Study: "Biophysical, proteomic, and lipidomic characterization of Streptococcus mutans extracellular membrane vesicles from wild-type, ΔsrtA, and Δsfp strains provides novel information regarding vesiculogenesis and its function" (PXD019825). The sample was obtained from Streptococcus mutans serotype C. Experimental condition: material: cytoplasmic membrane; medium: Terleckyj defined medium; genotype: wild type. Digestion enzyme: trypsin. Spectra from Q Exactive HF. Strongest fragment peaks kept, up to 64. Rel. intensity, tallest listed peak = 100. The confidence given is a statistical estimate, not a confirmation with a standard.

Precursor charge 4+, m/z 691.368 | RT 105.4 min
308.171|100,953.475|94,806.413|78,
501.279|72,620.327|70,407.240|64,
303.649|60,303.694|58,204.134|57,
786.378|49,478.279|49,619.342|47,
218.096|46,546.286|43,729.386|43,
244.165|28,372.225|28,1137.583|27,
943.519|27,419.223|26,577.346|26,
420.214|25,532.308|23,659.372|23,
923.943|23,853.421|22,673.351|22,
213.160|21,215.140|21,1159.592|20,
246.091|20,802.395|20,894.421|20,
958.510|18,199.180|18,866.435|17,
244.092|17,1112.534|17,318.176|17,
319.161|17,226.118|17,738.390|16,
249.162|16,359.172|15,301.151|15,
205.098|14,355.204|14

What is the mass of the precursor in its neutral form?
First m/z − 1.00728, then × 4: 2761.443 Da.

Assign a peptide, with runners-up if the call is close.
AVHVAVDNFLATSKYDDIIASLTNGK
Confidence: 0.90
Not ruled out: none in contention

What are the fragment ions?
m/z 204.134: y2
m/z 215.140: internal LT
m/z 301.151: y3-NH3
m/z 308.171: b3
m/z 318.176: y3
m/z 407.240: b4
m/z 419.223: y4
m/z 478.279: b5
m/z 532.308: y5
m/z 577.346: b6
m/z 619.342: y6
m/z 673.351: y7-NH3
m/z 806.413: b8
m/z 866.435: b16^2
m/z 923.943: b17^2
m/z 953.475: b9
m/z 1137.583: b11
Likely interfering peptide: NPSALFVIANSGELLSQSPK (3+, m/z 691.37): y2 244.165, y5 546.286, y6 659.372, b7 729.386, y11 1159.592